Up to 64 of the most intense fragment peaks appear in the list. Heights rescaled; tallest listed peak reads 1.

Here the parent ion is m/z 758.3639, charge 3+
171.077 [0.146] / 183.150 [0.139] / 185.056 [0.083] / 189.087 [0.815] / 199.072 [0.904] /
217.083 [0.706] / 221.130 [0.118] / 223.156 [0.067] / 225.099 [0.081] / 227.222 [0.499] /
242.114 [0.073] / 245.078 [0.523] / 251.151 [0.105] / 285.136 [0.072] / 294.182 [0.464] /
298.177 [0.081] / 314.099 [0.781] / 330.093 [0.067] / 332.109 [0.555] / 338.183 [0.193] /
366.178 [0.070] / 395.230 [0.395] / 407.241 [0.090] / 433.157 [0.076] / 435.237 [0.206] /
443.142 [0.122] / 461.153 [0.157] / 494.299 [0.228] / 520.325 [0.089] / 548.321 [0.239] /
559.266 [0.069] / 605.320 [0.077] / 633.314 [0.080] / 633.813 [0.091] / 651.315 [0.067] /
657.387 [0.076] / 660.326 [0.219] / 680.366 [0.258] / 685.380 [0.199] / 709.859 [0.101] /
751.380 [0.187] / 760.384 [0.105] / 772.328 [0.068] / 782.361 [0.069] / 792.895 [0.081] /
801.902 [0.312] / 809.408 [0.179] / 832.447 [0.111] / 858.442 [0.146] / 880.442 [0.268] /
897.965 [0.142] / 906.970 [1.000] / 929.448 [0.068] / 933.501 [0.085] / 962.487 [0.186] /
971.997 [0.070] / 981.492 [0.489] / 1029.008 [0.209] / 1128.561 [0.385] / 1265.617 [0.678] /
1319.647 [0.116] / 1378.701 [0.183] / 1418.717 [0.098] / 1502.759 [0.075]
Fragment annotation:
906.970,y16^2
199.072,b2-H2O
189.087,a2
314.099,b3-H2O
217.083,b2
1265.617,y11
332.109,b3
245.078,internal DE
981.492,y9
294.182,y2
395.230,y3
1128.561,y10
801.902,y14^2
880.442,y8
680.366,y6
548.321,internal PLSHI
494.299,y4
1029.008,y18^2
435.237,internal PLSH
685.380,internal PLSHIH
338.183,internal LSH
962.487,y17-H2O^2
1378.701,y12
809.408,y7
461.153,b4
858.442,y15^2
897.965,y16-H2O^2
443.142,b4-H2O
251.151,internal HI
633.813,y11^2 iso1
225.099,internal SH
792.895,y14-H2O^2
298.177,internal PLS
633.314,y11^2
433.157,a4
285.136,internal HF
223.156,internal HI-CO
Interpretation: DTDEPLSHIHFTAEGEVTFK, probability 0.99
PTMs: none
Calculated monoisotopic mass: 2272.0648 Da
Explained intensity: 79%
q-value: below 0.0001
From protein: Endoplasmin (hsp90b1, Q7T3L3)
Protein positions: 365-384
Protein's organism: Danio rerio
Neutral mass: 2272.070 Da
Residues the ladder does not order: D1-T2, S7-H8, G15-E16, F19-K20

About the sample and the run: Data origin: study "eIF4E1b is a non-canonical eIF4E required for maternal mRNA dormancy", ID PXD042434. The origin of the sample is Danio rerio. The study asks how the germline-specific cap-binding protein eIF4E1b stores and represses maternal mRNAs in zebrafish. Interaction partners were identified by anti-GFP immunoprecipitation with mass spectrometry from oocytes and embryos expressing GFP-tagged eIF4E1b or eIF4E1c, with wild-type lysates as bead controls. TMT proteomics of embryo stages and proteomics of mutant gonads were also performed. Proteins were subjected to digestion with trypsin. The method of fragmentation was HCD.